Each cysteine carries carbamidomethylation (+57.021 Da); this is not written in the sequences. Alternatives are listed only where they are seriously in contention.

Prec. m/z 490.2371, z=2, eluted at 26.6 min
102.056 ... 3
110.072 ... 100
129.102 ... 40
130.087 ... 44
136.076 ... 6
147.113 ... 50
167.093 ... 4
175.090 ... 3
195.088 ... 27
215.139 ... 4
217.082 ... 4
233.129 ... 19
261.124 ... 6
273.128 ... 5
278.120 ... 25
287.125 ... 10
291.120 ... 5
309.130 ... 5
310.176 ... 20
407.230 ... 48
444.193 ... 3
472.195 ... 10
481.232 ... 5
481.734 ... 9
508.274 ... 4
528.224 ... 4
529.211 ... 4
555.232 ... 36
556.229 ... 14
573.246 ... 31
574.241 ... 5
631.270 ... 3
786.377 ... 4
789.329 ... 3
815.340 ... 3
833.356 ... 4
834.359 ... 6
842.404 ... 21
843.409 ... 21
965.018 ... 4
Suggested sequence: HGNYTPYK
How sure: confident, 99%
Not ruled out: none
Modified residues: none
Monoisotopic mass: 978.4559 Da
Matched intensity: 87%
From protein: Homogentisate 1,2-dioxygenase (HGD, Q93099)
Position in protein: 269-276
Protein's organism: Homo sapiens
Stretches of unproven order: none
Peaks accounted for: 110.072 -> imm. H; 147.113 -> y(1)+; 407.230 -> y(3)+; 130.087 -> y(1)-NH3+; 129.102 -> y(1)-H2O+; 555.232 -> b(5)-H2O+; 573.246 -> b(5)+; 195.088 -> b(2)+; 278.120 -> b(5)-H2O++; 843.409 -> y(7)+ 13C; 842.404 -> y(7)+; 310.176 -> y(2)+; 233.129 -> internal-PY-CO; 287.125 -> b(5)++; 472.195 -> b(4)+; 261.124 -> internal-PY; 136.076 -> imm. Y; 309.130 -> b(3)+; 481.232 -> p-H2O++; 291.120 -> b(3)-H2O+; 167.093 -> a(2)+; 508.274 -> y(4)+; 833.356 -> b(7)+; 815.340 -> b(7)-H2O+

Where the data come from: The biological material was derived from Homo sapiens. MS2 fragmentation method: HCD.